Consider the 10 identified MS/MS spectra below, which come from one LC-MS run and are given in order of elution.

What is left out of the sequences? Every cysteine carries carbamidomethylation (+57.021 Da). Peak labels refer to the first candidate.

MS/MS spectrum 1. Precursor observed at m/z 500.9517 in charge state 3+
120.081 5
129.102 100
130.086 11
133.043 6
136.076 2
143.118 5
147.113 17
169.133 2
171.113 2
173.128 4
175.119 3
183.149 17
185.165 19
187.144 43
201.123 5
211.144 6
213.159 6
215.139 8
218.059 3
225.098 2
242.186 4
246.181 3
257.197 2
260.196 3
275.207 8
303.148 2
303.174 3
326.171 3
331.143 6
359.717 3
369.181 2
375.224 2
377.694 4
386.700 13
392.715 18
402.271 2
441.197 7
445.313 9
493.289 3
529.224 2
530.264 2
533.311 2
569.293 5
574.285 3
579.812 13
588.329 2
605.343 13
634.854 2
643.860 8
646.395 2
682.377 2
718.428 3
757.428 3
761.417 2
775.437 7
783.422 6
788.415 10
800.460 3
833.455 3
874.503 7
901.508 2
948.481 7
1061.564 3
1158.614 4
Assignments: y1 +K at 147.113 | y2 +K at 275.207 | y4 +GI at 445.313 | y5 +C at 605.343 | y5^2 at 303.174 | y6 +L at 718.428 | y6^2 at 359.717 | y7 +D at 833.455 | y8 +D at 948.481 | y9 +I at 1061.564 | y10 +P at 1158.614 | y10^2 at 579.812 | y11^2 +K at 643.860 | b2 +TL at 215.139 | b7 at 783.422 | y1-H2O at 129.102 | y1-NH3 at 130.086 | y2-H2O at 257.197 | y11-H2O^2 at 634.854 | a2 at 187.144 | internal-PID at 326.171 | internal-LCG at 331.143 | internal-PIDD at 441.197 | Imm-C(cam) at 133.043
Proposed sequence: TLKPIDDLCGIKK
P(correct): 0.99
Calculated mass: 1499.8382 Da
Precursor mass error: -3.2 ppm
Protein's organism: Methanothermobacter thermautotrophicus

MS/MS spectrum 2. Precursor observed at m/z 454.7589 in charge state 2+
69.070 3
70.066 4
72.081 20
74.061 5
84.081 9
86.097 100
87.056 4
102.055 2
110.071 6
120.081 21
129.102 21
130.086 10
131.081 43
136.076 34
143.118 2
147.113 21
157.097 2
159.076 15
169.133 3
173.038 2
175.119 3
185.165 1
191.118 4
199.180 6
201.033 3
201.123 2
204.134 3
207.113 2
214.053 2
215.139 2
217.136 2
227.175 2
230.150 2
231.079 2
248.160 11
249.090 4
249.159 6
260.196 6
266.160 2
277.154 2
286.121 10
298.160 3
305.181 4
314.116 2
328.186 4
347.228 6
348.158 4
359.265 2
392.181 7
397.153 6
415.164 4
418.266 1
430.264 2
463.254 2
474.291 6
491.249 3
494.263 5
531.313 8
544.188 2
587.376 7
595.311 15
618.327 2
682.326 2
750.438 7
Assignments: y1 +K at 147.113 | y2 +I at 260.196 | y3 +V at 359.265 | y4 +D at 474.291 | y5 +I at 587.376 | y6 +Y at 750.438 | b2 +SA at 159.076 | y1-H2O at 129.102 | y1-NH3 at 130.086 | a2 at 131.081 | internal-YI-CO at 249.159 | internal-YI at 277.154 | internal-IDV at 328.186 | internal-YID at 392.181 | internal-YIDV at 491.249 | Imm-V at 72.081 | Imm-K-NH3 at 84.081 | Imm-L/I at 86.097 | Imm-Y at 136.076
Proposed sequence: SAYIDVIK
P(correct): 0.99
Calculated mass: 907.5015 Da
Precursor mass error: +1.9 ppm
Protein's organism: Acetivibrio thermocellus

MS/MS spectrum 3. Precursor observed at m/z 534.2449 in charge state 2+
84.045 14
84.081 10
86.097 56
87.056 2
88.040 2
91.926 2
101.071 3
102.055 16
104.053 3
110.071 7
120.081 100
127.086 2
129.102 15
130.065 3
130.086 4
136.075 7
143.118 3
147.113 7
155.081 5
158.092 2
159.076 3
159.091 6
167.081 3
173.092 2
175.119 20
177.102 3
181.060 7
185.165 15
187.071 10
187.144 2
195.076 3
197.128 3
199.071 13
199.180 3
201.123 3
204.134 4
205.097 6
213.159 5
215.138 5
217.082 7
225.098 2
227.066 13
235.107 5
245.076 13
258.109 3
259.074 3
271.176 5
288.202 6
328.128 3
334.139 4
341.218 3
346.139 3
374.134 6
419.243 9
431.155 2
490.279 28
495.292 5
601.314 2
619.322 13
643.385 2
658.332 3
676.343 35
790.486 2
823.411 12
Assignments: y1 +R at 175.119 | y2 +L at 288.202 | y3 +M at 419.243 | y4 +A at 490.279 | y5 +E at 619.322 | y6 +G at 676.343 | y7 +F at 823.411 | b2 +ED at 245.076 | y1-NH3 at 158.092 | y2-NH3 at 271.176 | y5-H2O at 601.314 | y6-H2O at 658.332 | b2-H2O at 227.066 | b3-H2O at 374.134 | b4-H2O at 431.155 | a1 at 102.055 | a2 at 217.082 | internal-GE-CO at 159.076 | internal-FG-CO at 177.102 | internal-GE at 187.071 | internal-FG at 205.097 | internal-GEA at 258.109 | internal-FGE at 334.139 | Imm-E-H2O at 84.045 | Imm-L/I at 86.097 | Imm-D at 88.040 | Imm-M at 104.053 | Imm-F at 120.081
Proposed sequence: EDFGEAMLR
P(correct): 0.99
Calculated mass: 1066.4753 Da
Precursor mass error: -0.1 ppm
Protein's organism: Acetivibrio thermocellus

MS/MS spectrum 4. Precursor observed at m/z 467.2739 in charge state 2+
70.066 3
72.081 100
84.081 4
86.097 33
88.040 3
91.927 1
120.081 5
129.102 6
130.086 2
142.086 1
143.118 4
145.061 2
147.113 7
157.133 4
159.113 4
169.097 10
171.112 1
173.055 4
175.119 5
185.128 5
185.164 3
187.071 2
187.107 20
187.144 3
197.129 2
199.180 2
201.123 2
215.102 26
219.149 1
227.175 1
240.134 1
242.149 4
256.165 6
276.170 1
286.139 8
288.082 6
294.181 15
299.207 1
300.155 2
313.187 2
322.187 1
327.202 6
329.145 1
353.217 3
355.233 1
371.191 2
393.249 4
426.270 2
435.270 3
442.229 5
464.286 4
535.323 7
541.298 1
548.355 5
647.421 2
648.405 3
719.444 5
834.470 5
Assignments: y1 +K at 147.113 | y2 +F at 294.181 | y3 +V at 393.249 | y4 +A at 464.286 | y5 +A at 535.323 | y6 +L at 648.405 | y7 +A at 719.444 | y8 +D at 834.470 | b2 +VD at 215.102 | b3 +A at 286.139 | b6 +LAA at 541.298 | y1-H2O at 129.102 | y1-NH3 at 130.086 | y2-H2O at 276.170 | a2 at 187.107 | internal-AV-CO at 143.118 | internal-AL-CO at 157.133 | internal-AV at 171.112 | internal-AL at 185.128 | internal-DA at 187.071 | internal-AAV at 242.149 | internal-ALA at 256.165 | internal-DAL at 300.155 | internal-ALAA at 327.202 | internal-LAAV at 355.233 | internal-DALA at 371.191 | Imm-V at 72.081 | Imm-K-NH3 at 84.081 | Imm-L/I at 86.097 | Imm-D at 88.040 | Imm-F at 120.081
Proposed sequence: VDALAAVFK
P(correct): 0.99
Calculated mass: 932.5331 Da
Precursor mass error: +0.1 ppm
Protein's organism: Coprothermobacter proteolyticus

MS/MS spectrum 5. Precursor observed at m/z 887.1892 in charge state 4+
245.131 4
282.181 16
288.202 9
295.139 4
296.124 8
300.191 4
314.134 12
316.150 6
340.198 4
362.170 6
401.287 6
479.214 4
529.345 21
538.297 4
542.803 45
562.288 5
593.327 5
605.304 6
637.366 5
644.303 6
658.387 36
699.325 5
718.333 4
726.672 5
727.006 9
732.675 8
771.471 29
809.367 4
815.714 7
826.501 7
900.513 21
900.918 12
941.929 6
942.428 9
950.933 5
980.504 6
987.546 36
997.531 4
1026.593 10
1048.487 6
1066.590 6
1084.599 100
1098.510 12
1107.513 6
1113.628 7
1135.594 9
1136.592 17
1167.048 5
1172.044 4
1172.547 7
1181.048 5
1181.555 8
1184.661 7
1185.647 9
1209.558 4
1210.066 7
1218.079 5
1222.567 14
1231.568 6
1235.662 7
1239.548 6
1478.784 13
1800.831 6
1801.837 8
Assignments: y2 +LR at 288.202 | y3 +I at 401.287 | y4 +Q at 529.345 | y5 +E at 658.387 | y6 +I at 771.471 | y7 +E at 900.513 | y8 +S at 987.546 | y9 +P at 1084.599 | y9^2 at 542.803 | y10 +T at 1185.647 | y10^2 at 593.327 | b3 +LSV at 300.191 | b5 +FD at 562.288 | b15 at 1800.831 | b15^2 at 900.918 | b20^2 at 1107.513 | b21^2 +F at 1181.048 | b22^2 +T at 1231.568 | y9-H2O at 1066.590 | b3-H2O at 282.181 | b19-NH3^2 at 1048.487 | b20-H2O^2 at 1098.510 | b21-H2O^2 at 1172.044 | b22-H2O^2 at 1222.567 | internal-PSE-H2O at 296.124 | internal-PSE at 314.134 | internal-PNK at 340.198 | internal-VFD at 362.170 | internal-FHGH at 479.214 | b21-H2O^2+i at 1172.547 | b21^2+i at 1181.555 | b15+i at 1801.837
Proposed sequence: LSVFDPNKEYEFHGHPGGTTFTPSEIEQILR
P(correct): 0.90
Calculated mass: 3544.7263 Da
Precursor mass error: +0.4 ppm
Protein's organism: Coprothermobacter proteolyticus

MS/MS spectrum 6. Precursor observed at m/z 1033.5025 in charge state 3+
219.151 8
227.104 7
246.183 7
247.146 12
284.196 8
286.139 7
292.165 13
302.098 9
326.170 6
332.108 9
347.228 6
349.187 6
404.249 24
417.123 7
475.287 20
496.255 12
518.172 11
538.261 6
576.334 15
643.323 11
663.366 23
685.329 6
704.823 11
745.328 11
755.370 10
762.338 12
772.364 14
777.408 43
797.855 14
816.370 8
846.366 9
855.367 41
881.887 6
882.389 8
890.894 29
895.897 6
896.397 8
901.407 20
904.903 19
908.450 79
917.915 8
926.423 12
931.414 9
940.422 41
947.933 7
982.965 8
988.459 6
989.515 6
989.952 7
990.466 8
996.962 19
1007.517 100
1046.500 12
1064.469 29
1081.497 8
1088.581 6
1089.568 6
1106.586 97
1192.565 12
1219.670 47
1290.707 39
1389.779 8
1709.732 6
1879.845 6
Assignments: y2 +VK at 246.183 | y3 +T at 347.228 | y4 +G at 404.249 | y5 +A at 475.287 | y6 +T at 576.334 | y7 +S at 663.366 | y8 +N at 777.408 | y9 +M at 908.450 | y10 +V at 1007.517 | y11 +V at 1106.586 | y12 +I at 1219.670 | y13 +A at 1290.707 | y14 +V at 1389.779 | b2 +KY at 292.165 | b3 +G at 349.187 | b4 +F at 496.255 | b5 +F at 643.323 | b6 +E at 772.364 | b7 +E at 901.407 | b8 +Y at 1064.469 | b9 +K at 1192.565 | b11^2 +TD at 704.823 | b12^2 +D at 762.338 | b13^2 +A at 797.855 | b14 +D at 1709.732 | b14^2 at 855.367 | b15^2 +V at 904.903 | b16 +A at 1879.845 | b16^2 at 940.422 | b17^2 +I at 996.962 | b18^2 +V at 1046.500 | y10-H2O at 989.515 | y11-H2O at 1088.581 | y11-NH3 at 1089.568 | b14-H2O^2 at 846.366 | b15-H2O^2 at 895.897 | b15-NH3^2 at 896.397 | b16-H2O^2 at 931.414 | b17-NH3^2 at 988.459 | internal-VAI at 284.196 | internal-ADV at 286.139 | internal-DDA at 302.098 | internal-TDD at 332.108 | internal-DDAD at 417.123
Proposed sequence: KYGFFEEYKTDDADVAIVVMNSTAGTVK
P(correct): 0.99
Calculated mass: 3097.4954 Da
Precursor mass error: -3.1 ppm
Protein's organism: Acetivibrio thermocellus

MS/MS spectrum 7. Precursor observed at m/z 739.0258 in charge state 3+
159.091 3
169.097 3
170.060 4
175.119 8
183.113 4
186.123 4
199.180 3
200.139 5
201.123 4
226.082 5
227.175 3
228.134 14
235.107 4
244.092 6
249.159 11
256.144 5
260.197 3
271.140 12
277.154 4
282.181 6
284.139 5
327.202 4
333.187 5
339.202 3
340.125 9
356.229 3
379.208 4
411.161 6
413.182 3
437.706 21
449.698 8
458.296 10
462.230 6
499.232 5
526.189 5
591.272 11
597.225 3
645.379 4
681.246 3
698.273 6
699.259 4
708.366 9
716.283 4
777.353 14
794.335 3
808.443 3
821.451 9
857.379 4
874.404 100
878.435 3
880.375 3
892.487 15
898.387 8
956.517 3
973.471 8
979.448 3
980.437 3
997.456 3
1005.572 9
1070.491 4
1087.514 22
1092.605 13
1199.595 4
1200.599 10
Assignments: y1 +R at 175.119 | y3 +AS at 333.187 | y4 +E at 462.230 | y5 +E at 591.272 | y6 +W at 777.353 | y7 +P at 874.404 | y7^2 at 437.706 | y8 +V at 973.471 | y9 +N at 1087.514 | y10 +I at 1200.599 | b2 +EN at 244.092 | b7 at 716.283 | y7-NH3 at 857.379 | y9-NH3 at 1070.491 | b2-H2O at 226.082 | b3-H2O at 340.125 | b4-H2O at 411.161 | b5-H2O at 526.189 | b6-H2O at 597.225 | b7-H2O at 698.273 | b7-NH3 at 699.259 | b9-H2O at 898.387 | b10-H2O at 997.456 | internal-IS-H2O at 183.113 | internal-IN-CO at 200.139 | internal-IS at 201.123 | internal-IN at 228.134 | internal-PW-CO at 256.144 | internal-PW at 284.139 | internal-VIN at 327.202 | internal-PWE at 413.182 | Imm-W at 159.091
Proposed sequence: ENNADATISVINVPWEEASR
P(correct): 0.99
Calculated mass: 2214.0553 Da
Precursor mass error: +0.1 ppm
Protein's organism: Acetivibrio thermocellus

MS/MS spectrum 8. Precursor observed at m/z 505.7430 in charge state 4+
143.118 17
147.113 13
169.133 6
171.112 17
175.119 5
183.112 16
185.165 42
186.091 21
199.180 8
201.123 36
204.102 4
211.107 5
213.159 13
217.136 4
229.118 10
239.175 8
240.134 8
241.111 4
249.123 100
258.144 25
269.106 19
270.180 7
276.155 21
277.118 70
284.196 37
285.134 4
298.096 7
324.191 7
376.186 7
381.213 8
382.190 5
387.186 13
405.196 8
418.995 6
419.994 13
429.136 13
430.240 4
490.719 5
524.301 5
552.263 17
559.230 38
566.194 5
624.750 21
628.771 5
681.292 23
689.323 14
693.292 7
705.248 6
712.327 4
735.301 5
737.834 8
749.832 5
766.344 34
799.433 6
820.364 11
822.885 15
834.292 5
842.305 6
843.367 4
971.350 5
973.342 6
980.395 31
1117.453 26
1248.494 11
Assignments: y1 +K at 147.113 | y2 +E at 276.155 | y3 +E at 405.196 | y4 +F at 552.263 | y5 +H at 689.323 | y6 +M at 820.364 | y7 +C at 980.395 | y8 +H at 1117.453 | y8^2 at 559.230 | y9 +M at 1248.494 | y9^2 at 624.750 | y10^2 +L at 681.292 | y11^2 +L at 737.834 | y12^2 +G at 766.344 | y13^2 +L at 822.885 | b2 +FE at 277.118 | b3 +V at 376.186 | y2-H2O at 258.144 | y3-H2O at 387.186 | a2 at 249.123 | internal-LG-CO at 143.118 | internal-LG at 171.112 | internal-VL-CO at 185.165 | internal-EV-CO at 201.123 | internal-EV-H2O at 211.107 | internal-VL at 213.159 | internal-EV at 229.118 | internal-MH-CO at 241.111 | internal-MH at 269.106 | internal-VLG at 270.180 | internal-LGL at 284.196 | internal-HF at 285.134 | internal-HC at 298.096 | internal-LMH at 382.190 | internal-MHC at 429.136 | internal-HCMH at 566.194
Proposed sequence: FEVLGLLMHCMHFEEK
P(correct): 0.99
Calculated mass: 2018.9416 Da
Precursor mass error: +0.6 ppm
Protein's organism: Acetivibrio thermocellus

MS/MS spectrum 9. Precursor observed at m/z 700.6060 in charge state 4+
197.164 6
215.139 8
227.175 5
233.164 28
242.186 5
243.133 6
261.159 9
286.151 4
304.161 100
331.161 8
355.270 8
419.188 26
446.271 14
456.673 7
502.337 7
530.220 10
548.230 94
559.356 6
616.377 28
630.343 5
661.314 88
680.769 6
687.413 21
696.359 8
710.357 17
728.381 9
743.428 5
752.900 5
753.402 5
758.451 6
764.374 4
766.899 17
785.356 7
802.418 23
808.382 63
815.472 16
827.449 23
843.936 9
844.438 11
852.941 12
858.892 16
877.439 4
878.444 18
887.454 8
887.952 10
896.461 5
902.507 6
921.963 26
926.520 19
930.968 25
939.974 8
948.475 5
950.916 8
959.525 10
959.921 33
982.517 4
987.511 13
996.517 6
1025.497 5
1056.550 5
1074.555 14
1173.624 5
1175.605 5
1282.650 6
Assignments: y2 +ER at 304.161 | y3 +D at 419.188 | y4 +E at 548.230 | y5 +I at 661.314 | y5^2 at 331.161 | y6 +F at 808.382 | y16^2 at 887.952 | b2 +KL at 242.186 | b3 +L at 355.270 | b4 +F at 502.337 | b7 +TCD at 878.444 | b11 at 1282.650 | b12^2 +H at 710.357 | b13^2 +L at 766.899 | b14^2 +A at 802.418 | b15^2 +T at 852.941 | b16^2 +S at 896.461 | b17^2 +S at 939.974 | b18^2 +L at 996.517 | y2-H2O at 286.151 | y4-H2O at 530.220 | b15-H2O^2 at 843.936 | b16-H2O^2 at 887.454 | b17-H2O^2 at 930.968 | b18-H2O^2 at 987.511 | internal-IE-CO at 215.139 | internal-LL at 227.175 | internal-LF-CO at 233.164 | internal-IE at 243.133 | internal-LF at 261.159 | b15-H2O^2+i at 844.438
Proposed sequence: KLLFTCDFLGSHLATSSLFIEDER
P(correct): 0.99
Calculated mass: 2798.3949 Da
Precursor mass error: -0.0 ppm
Protein's organism: Coprothermobacter proteolyticus
Probable co-eluting peptide: KIEDIEVVVNGSGAAGIAVTR (3+), giving y4 at 446.271 | y5 at 559.356 | y6 at 616.377 | y7 at 687.413 | b6 at 728.381 | y8 at 758.451 | y9 at 815.472 | b7 at 827.449 | y10 at 902.507 | b8 at 926.520 | y11 at 959.525

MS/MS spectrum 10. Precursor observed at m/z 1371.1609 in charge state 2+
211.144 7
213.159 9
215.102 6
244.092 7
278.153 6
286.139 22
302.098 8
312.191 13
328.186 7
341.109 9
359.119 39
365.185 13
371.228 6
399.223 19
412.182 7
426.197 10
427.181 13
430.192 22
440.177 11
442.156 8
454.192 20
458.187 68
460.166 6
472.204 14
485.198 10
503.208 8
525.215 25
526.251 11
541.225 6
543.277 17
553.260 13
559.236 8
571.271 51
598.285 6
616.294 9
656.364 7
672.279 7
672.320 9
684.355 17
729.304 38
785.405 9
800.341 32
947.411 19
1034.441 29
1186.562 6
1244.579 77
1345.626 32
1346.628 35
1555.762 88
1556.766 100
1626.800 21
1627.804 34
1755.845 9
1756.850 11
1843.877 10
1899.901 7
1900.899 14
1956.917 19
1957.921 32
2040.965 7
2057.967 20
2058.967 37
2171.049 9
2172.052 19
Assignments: y2 +MK at 278.153 | y3 +S at 365.185 | y4 +C at 525.215 | y5 +F at 672.279 | y6 +G at 729.304 | y7 +A at 800.341 | y8 +F at 947.411 | y9 +S at 1034.441 | y11 +PL at 1244.579 | y12 +T at 1345.626 | y14 +PI at 1555.762 | y15 +A at 1626.800 | y16 +E at 1755.845 | y18 +GS at 1899.901 | y19 +G at 1956.917 | y20 +T at 2057.967 | y21 +I at 2171.049 | b3 +GDA at 244.092 | b4 +D at 359.119 | b5 +V at 458.187 | b6 +I at 571.271 | b7 +I at 684.355 | b8 +T at 785.405 | b13 at 1186.562 | b4-H2O at 341.109 | b5-H2O at 440.177 | b6-H2O at 553.260 | a5 at 430.192 | a6 at 543.277 | a7 at 656.364 | internal-PI at 211.144 | internal-VI at 213.159 | internal-DV at 215.102 | internal-ADV at 286.139 | internal-DAD at 302.098 | internal-PIT at 312.191 | internal-DVI at 328.186 | internal-ADVI at 399.223 | y12+i at 1346.628 | y14+i at 1556.766 | y15+i at 1627.804 | y16+i at 1756.850 | y18+i at 1900.899 | y19+i at 1957.921 | y20+i at 2058.967 | y21+i at 2172.052
Proposed sequence: GDADVIITGGSEAPITPLSFAGFCSMK
P(correct): 0.99
Calculated mass: 2740.3088 Da
Precursor mass error: -0.6 ppm
Protein's organism: Acetivibrio thermocellus

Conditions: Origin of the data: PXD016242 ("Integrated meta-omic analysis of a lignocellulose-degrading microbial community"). The sample: organism: SEM1b microbial consortium (Ruminiclostridium thermocellum, Coprothermobacter proteolyticus, Methanothermobacter thermautotrophicus and others); material: cells from culture; medium: spruce cellulose medium; time: 18 h. Proteolysis: trypsin. Which instrument and fragmentation? Q Exactive and HCD.